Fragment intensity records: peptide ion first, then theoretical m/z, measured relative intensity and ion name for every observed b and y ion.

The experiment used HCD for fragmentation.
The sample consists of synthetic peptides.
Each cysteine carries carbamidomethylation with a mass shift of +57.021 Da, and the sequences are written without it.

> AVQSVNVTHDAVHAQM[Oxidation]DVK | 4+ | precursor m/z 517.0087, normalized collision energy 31
147.113 39 y(1)
171.113 64 b(2)
246.181 100 y(2)
299.171 11 b(3)
422.703 23 y(7)++
456.551 9 y(12)+++
489.573 7 y(13)+++
507.755 23 y(9)++
508.244 15 y(4)
526.262 3 b(10)++
527.588 15 y(14)+++
560.611 6 y(15)+++
565.269 13 y(10)++
568.942 7 b(16)+++
589.621 19 y(16)+++
632.307 10 y(17)+++
633.798 28 y(11)++
636.302 11 y(5)
684.322 58 y(12)++
707.339 23 y(6)
733.856 20 y(13)++
790.878 43 y(14)++
840.412 11 y(15)++
844.398 17 y(7)
883.928 12 y(16)++
943.467 6 y(8)
1014.504 6 y(9)
1051.517 4 b(10)
1129.531 6 y(10)

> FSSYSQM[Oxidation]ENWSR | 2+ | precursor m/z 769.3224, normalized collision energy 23
175.119 16 y(1)
235.108 22 b(2)
262.151 43 y(2)
322.140 12 b(3)
448.230 21 y(3)
483.709 5 y(7)++
485.203 9 b(4)
527.225 20 y(8)++
562.273 26 y(4)
572.235 5 b(5)
608.756 32 y(9)++
652.272 83 y(10)++
691.316 27 y(5)
695.788 32 y(11)++
700.294 6 b(6)
838.351 41 y(6)
847.329 5 b(7)
966.410 41 y(7)
976.372 4 b(8)
1053.442 100 y(8)
1090.415 7 b(9)
1216.505 29 y(9)
1276.494 9 b(10)
1303.537 26 y(10)
1363.526 3 b(11)
1390.569 6 y(11)

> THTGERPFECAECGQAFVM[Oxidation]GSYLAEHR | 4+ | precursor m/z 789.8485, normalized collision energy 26
175.119 7 y(1)
239.114 44 b(2)
312.178 18 y(2)
441.220 9 y(3)
512.258 23 y(4)
540.251 21 y(9)++
544.889 7 b(14)+++
587.575 8 b(15)+++
589.785 25 y(10)++
611.254 22 b(16)+++
625.342 19 y(5)
643.783 7 b(11)++
663.319 19 y(11)++
698.838 5 y(12)++
708.304 26 b(12)++
788.319 19 b(13)++
816.830 14 b(14)++
875.437 9 y(7)
880.859 41 b(15)++
916.378 100 b(16)++
932.458 58 y(8)
939.744 7 y(24)+++
973.427 54 y(25)+++
989.912 49 b(17)++
1039.446 22 b(18)++
1079.494 50 y(9)
1178.562 19 y(10)

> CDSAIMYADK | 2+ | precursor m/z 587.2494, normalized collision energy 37
147.113 55 y(1)
262.140 98 y(2)
276.065 81 b(2)
333.177 94 y(3)
363.097 54 b(3)
434.134 17 b(4)
496.240 100 y(4)
547.218 5 b(5)
627.281 83 y(5)
740.365 35 y(6)
811.402 18 y(7)
898.434 32 y(8)
1013.461 9 y(9)

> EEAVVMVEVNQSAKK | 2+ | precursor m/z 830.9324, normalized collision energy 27
147.113 4 y(1)
259.092 12 b(2)
275.208 3 y(2)
330.130 49 b(3)
429.198 53 b(4)
433.277 3 y(4)
528.266 31 b(5)
567.303 4 y(10)++
616.837 19 y(11)++
659.307 22 b(6)
666.371 12 y(12)++
675.378 20 y(6)
701.890 28 y(13)++
758.375 12 b(7)
774.447 19 y(7)
887.418 5 b(8)
903.489 64 y(8)
1002.558 60 y(9)
1133.598 100 y(10)
1232.667 84 y(11)

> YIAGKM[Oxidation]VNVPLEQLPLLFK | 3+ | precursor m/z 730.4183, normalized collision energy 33
147.113 11 y(1)
277.155 44 b(2)
294.181 23 y(2)
309.205 3 y(5)++
348.192 5 b(3)
407.265 16 y(3)
447.231 9 b(8)++
496.765 5 b(9)++
520.349 5 y(4)
533.308 5 b(5)
545.292 3 b(10)++
599.366 55 y(10)++
617.402 100 y(5)
680.344 6 b(6)
730.486 28 y(6)
779.412 13 b(7)
858.545 26 y(7)
893.455 36 b(8)
957.050 8 y(17)++
987.587 49 y(8)
992.523 42 b(9)
1100.671 24 y(9)
1197.724 87 y(10)
1202.660 2 b(11)
1410.836 2 y(12)

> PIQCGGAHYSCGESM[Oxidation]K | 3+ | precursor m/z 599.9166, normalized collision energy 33
147.113 34 y(1)
211.144 100 b(2)
294.148 17 y(2)
339.203 44 b(3)
381.180 39 y(3)
411.190 46 b(8)++
492.721 16 b(9)++
557.718 18 y(9)++
567.244 27 y(5)
650.258 27 y(12)++
684.313 27 b(7)
730.274 78 y(13)++
794.303 85 y(14)++
814.307 70 y(7)
821.372 25 b(8)
850.845 52 y(15)++
977.370 54 y(8)

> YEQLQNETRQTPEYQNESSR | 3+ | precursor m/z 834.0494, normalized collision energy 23
293.113 19 b(2)
349.183 2 y(3)
421.172 24 b(3)
478.226 3 y(4)
534.256 12 b(4)
555.247 69 y(9)++
581.778 3 b(9)++
592.269 8 y(5)
605.770 7 y(10)++
645.807 15 b(10)++
662.314 9 b(5)
696.331 100 b(11)++
720.327 7 y(6)
747.850 11 y(12)++
776.357 2 b(6)
798.374 18 y(13)++
809.379 11 b(13)++
862.895 11 y(14)++
883.390 13 y(7)
890.910 5 b(14)++
905.400 3 b(7)
919.917 38 y(15)++
954.940 6 b(15)++
983.946 47 y(16)++
1012.433 6 y(8)
1040.488 38 y(17)++
1104.517 28 y(18)++
1109.486 81 y(9)
1210.533 3 y(10)
1290.607 2 b(10)
1338.592 2 y(11)
1391.655 15 b(11)

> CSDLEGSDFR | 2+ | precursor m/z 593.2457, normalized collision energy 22
175.119 4 y(1)
248.070 29 b(2)
322.187 39 y(2)
363.097 53 b(3)
412.201 1 y(7)++
437.214 7 y(3)
476.181 26 b(4)
513.230 1 y(9)++
524.246 9 y(4)
581.268 100 y(5)
605.224 29 b(5)
662.245 3 b(6)
710.310 76 y(6)
749.277 2 b(7)
823.394 29 y(7)
864.304 11 b(8)
938.421 52 y(8)
1011.372 1 b(9)
1025.453 13 y(9)

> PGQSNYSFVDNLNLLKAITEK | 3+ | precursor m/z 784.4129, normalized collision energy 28
147.113 41 y(1)
155.081 21 b(2)
276.155 20 y(2)
283.140 64 b(3)
370.172 22 b(4)
377.203 61 y(3)
401.755 4 y(7)++
458.297 14 y(8)++
484.215 21 b(5)
490.287 21 y(4)
515.319 27 y(9)++
561.324 54 y(5)
571.861 17 y(10)++
628.882 49 y(11)++
647.278 34 b(6)
686.396 29 y(12)++
689.419 56 y(6)
734.310 19 b(7)
735.930 25 y(13)++
802.503 66 y(7)
809.464 35 y(14)++
852.980 100 y(15)++
881.379 40 b(8)
915.587 30 y(8)
931.476 19 b(17)++
934.512 56 y(16)++
980.447 30 b(9)
988.018 12 b(18)++
991.533 36 y(17)++
1029.630 65 y(9)
1035.049 65 y(18)++
1095.474 42 b(10)
1099.079 19 y(19)++
1127.589 55 y(20)++
1142.714 12 y(10)
1209.517 32 b(11)
1322.601 5 b(12)
1371.784 15 y(12)